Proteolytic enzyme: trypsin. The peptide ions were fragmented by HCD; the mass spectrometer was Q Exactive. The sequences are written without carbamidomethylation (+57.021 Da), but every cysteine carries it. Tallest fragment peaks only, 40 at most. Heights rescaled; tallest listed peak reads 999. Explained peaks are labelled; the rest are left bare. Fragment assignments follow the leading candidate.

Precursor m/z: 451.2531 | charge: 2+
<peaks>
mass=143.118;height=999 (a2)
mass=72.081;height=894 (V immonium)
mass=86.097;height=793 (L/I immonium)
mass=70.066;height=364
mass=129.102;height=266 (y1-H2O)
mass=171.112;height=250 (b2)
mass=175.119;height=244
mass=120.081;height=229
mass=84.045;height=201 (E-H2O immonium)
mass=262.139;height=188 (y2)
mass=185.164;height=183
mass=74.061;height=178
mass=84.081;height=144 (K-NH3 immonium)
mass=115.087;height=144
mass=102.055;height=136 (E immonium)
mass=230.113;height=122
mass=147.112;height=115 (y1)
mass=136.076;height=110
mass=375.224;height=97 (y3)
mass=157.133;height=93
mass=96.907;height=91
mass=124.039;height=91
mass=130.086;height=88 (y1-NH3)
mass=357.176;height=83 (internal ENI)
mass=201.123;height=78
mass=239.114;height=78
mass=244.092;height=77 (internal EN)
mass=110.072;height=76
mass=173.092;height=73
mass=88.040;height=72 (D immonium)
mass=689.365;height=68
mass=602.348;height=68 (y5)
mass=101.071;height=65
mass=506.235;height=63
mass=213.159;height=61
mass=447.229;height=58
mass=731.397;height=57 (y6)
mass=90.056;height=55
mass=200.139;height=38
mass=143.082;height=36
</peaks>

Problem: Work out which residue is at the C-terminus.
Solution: The residue is lysine (K).

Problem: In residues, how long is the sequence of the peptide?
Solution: The peptide is 8 residues long.

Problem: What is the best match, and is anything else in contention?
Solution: AVENIIDK
Reliability: 0.99